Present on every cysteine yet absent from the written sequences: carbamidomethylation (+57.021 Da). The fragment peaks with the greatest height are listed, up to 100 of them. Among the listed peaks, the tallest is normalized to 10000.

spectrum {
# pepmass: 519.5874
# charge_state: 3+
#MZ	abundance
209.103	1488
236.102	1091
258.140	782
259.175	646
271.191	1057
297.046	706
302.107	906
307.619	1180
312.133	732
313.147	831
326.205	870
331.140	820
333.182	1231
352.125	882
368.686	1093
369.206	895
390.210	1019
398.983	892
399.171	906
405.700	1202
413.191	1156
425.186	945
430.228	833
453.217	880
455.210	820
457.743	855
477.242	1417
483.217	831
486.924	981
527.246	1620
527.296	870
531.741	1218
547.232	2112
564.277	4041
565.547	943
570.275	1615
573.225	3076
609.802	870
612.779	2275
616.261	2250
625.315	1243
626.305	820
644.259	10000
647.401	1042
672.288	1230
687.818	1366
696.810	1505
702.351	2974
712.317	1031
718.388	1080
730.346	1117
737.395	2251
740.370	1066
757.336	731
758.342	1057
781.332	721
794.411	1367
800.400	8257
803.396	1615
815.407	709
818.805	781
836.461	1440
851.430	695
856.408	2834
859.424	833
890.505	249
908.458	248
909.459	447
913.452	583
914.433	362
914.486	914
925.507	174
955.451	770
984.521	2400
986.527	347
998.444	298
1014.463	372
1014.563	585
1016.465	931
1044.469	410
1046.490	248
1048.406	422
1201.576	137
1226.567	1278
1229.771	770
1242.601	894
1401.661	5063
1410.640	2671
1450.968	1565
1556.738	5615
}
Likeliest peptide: HAFGCALVHSSGWK
How sure: high
Next best: none
Calculated mass: 1555.7354 Da
Explained intensity: 47%
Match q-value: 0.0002
Taxon: Mus musculus
Neutral mass: 1555.740 Da
Order not fixed by the main ion series: H1-A2
Annotated peaks:
390.210: y3
477.242: y4
564.277: y5
800.400: y7
984.521: y9
1201.576: y11
209.103: b2
413.191: b4
573.225: b5
644.259: b6
757.336: b7
856.408: b8
612.779: b12²⁺
1410.640: b13
1401.661: y13-H2O
531.741: b10-H2O²⁺
696.810: b13-H2O²⁺
616.261: a6
1556.738: p
331.140: SGW internal

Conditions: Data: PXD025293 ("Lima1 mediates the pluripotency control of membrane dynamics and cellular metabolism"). Source organism: Mus musculus. Sample conditions: treatment: proximity-dependent biotinylation of Lima1 interactors; extract: anti-biotin antibody enrichment of biotinylated peptides. The proteins underwent trypsin digestion. Acquisition instrument: timsTOF Pro. Where isotope peaks gave a fragment's charge, it was converted to its singly charged m/z.